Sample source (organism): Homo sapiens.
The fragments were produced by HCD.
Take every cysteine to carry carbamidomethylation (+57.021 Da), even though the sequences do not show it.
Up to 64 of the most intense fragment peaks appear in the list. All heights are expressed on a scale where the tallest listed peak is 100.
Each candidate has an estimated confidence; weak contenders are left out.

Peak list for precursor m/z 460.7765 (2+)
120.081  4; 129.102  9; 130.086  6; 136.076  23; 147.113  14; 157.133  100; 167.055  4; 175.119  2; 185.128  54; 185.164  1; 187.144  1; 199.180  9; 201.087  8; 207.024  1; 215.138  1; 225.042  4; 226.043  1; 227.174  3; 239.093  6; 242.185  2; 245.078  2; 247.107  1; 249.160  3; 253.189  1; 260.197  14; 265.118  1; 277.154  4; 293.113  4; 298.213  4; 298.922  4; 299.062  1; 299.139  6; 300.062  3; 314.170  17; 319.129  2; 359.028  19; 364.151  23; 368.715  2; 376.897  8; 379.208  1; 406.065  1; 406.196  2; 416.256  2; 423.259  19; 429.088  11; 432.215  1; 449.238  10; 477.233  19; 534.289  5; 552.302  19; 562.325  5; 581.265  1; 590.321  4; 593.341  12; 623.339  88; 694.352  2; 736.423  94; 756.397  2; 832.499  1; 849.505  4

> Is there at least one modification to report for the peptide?
No modifications to list.

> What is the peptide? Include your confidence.
ALIAEYLK (prob. 99%)

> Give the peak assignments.
* 147.11 = y1
* 260.20 = y2
* 423.26 = y3
* 552.30 = y4
* 623.34 = y5
* 736.42 = y6
* 368.72 = y6^2
* 849.51 = y7
* 185.13 = b2
* 298.21 = b3
* 129.10 = y1-H2O
* 130.09 = y1-NH3
* 242.19 = y2-H2O
* 534.29 = y4-H2O
* 416.26 = y7-H2O^2
* 157.13 = a2
* 199.18 = int. LI-CO
* 201.09 = int. AE
* 227.17 = int. LI
* 249.16 = int. YL-CO
* 265.12 = int. EY-CO
* 277.15 = int. YL
* 293.11 = int. EY
* 314.17 = int. IAE
* 364.15 = int. AEY
* 406.20 = int. EYL
* 477.23 = int. IAEY
* 136.08 = immonium Y

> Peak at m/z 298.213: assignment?
What appears at m/z 298.213 is b3, namely the first 3 residues (ALI), charge 1+.

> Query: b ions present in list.
b2 and b3.

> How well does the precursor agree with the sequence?
The expected m/z is 460.7762, making the error +0.6 ppm.